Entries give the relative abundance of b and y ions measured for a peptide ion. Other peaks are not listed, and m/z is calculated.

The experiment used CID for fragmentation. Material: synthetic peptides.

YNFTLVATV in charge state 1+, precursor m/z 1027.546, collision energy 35
• 389.239 → 5 y4;
• 425.182 → 47 b3;
• 502.324 → 33 y5;
• 526.230 → 24 b4;
• 603.371 → 43 y6;
• 639.314 → 340 b5;
• 738.382 → 827 b6;
• 750.440 → 46 y7;
• 809.419 → 892 b7;
• 864.483 → 44 y8;
• 910.467 → 1000 b8

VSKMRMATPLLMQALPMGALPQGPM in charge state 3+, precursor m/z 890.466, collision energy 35
• 304.133 → 28 y3;
• 367.196 → 49 b6++;
• 432.191 → 5 y4;
• 446.243 → 2 b4;
• 453.238 → 3 b8++;
• 501.765 → 6 b9++;
• 529.244 → 481 y5;
• 558.307 → 17 b10++;
• 602.344 → 12 b5;
• 614.849 → 55 b11++;
• 642.328 → 163 y6;
• 680.369 → 60 b12++;
• 713.365 → 61 y7;
• 744.398 → 52 b13++;
• 770.387 → 58 y8;
• 779.917 → 49 b14++;
• 804.422 → 24 b7;
• 836.459 → 275 b15++;
• 901.427 → 6 y9;
• 905.470 → 19 b8;
• 950.506 → 11 b17++;
• 998.480 → 1000 y10;
• 1002.522 → 10 b9;
• 1014.535 → 73 b19++;
• 1071.077 → 431 b20++;
• 1111.564 → 101 y11;
• 1112.577 → 31 y21++;
• 1115.606 → 16 b10;
• 1119.603 → 10 b21++;
• 1182.601 → 33 y12;
• 1183.633 → 182 b22++;
• 1228.690 → 8 b11;
• 1260.670 → 3 b24++;
• 1310.660 → 39 y13;
• 1441.700 → 18 y14;
• 1554.784 → 2 y15;
• 1558.827 → 3 b14;
• 1764.921 → 4 y17

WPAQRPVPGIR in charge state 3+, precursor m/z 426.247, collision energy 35
• 173.116 → 2 y3++;
• 175.119 → 3 y1;
• 221.642 → 23 y4++;
• 271.176 → 1 y5++;
• 284.139 → 8 b2;
• 288.203 → 2 y2;
• 319.703 → 7 y6++;
• 320.172 → 7 b5++;
• 345.224 → 7 y3;
• 355.176 → 3 b3;
• 397.753 → 12 y7++;
• 418.232 → 11 b7++;
• 442.277 → 68 y4;
• 461.783 → 238 y8++;
• 483.235 → 1 b4;
• 495.269 → 2 b9++;
• 497.301 → 156 y9++;
• 541.346 → 1 y5;
• 545.828 → 1000 y10++;
• 551.811 → 4 b10++;
• 638.398 → 13 y6;
• 639.336 → 6 b5;
• 835.457 → 1 b7